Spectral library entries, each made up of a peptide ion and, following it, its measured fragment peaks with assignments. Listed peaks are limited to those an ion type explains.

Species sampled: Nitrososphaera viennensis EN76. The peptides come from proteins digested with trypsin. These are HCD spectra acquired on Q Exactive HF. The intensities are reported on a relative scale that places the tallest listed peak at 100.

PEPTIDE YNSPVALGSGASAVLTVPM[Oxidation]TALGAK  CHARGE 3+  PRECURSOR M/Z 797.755
129.102		5 [y1-H2O]
136.075		12 [immonium Y]
138.091		9 [y3++]
147.112		5 [y1]
169.133		3 [int. PV-CO]
197.128		9 [int. PV]
215.139		3 [int. LT]
245.095		7 [int. PM[Oxidation]]
261.086		3 [b2-NH3]
268.165		5 [int. PVA]
275.170		5 [y3]
278.113		18 [b2]
365.144		9 [b3]
388.254		4 [y4]
402.716		25 [y8++]
417.177		5 [int. PM[Oxidation]TA]
452.251		4 [y9++]
560.339		5 [y6]
561.268		4 [b5]
614.292		4 [b6-H2O]
632.299		6 [b6]
727.377		9 [b7-H2O]
728.364		7 [b7-NH3]
740.429		41 [y8-CH4SO]
745.386		18 [b7]
804.426		100 [y8]
839.500		7 [y9-CH4SO]
903.495		16 [y9]
940.542		10 [y10-CH4SO]
1004.542		27 [y10]
1017.496		3 [b11]
1053.632		7 [y11-CH4SO]
1086.521		6 [b12-H2O]
1104.531		3 [b12]
1117.626		17 [y11]
1157.553		7 [b13-H2O]
1175.563		12 [b13]
1256.623		4 [b14-H2O]
1274.638		7 [b14]
Reliability: fairly confident

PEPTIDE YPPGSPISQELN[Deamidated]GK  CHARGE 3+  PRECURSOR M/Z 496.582
129.102		20 [y1-H2O]
130.086		13 [y1-NH3]
136.075		35 [immonium Y]
147.112		22 [y1]
155.081		8 [int. PG]
187.107		9 [y2-NH3]
204.133		54 [y2]
216.097		34 [int. SQ]
233.128		26 [a2]
242.113		11 [int. PGS]
252.134		8 [int. PPG]
261.122		30 [b2]
298.175		7 [int. SPI]
301.150		12 [y3-H2O]
319.160		79 [y3]
339.165		26 [int. PPGS]
345.139		19 [int. SQE]
380.179		6 [y7-NH3++]
388.691		7 [y7++]
414.233		7 [y4-H2O]
432.243		35 [y4]
474.234		10 [a5]
484.217		43 [b5-H2O]
493.756		8 [y9++]
502.227		100 [b5]
543.276		11 [y5-H2O]
561.286		38 [y5]
571.285		12 [a6]
581.271		13 [b6-H2O]
599.280		47 [b6]
614.314		11 [y12++]
672.318		13 [y6-NH3]
684.370		14 [a7]
689.346		14 [y6]
712.365		27 [b7]
758.367		12 [y7-H2O]
759.352		7 [y7-NH3]
776.375		85 [y7]
889.455		8 [y8]
Reliability: confident